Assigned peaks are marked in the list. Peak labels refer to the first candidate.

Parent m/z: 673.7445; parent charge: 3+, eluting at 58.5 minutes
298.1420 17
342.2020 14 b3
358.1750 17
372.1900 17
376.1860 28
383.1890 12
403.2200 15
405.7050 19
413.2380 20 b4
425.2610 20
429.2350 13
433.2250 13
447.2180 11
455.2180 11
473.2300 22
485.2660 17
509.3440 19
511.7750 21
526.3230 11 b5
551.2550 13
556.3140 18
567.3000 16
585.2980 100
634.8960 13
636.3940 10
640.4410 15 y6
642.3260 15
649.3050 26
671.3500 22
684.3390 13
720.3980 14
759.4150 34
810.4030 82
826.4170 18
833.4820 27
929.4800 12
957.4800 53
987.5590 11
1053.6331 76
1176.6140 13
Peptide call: IVEALAGKEVAAQVKAPLVL - about even
Precursor neutral mass: 2018.212 Da

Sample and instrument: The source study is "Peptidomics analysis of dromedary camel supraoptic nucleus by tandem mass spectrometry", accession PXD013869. Species: Camelus dromedarius. No protease was used to prepare these peptides. Acquired on impact HD.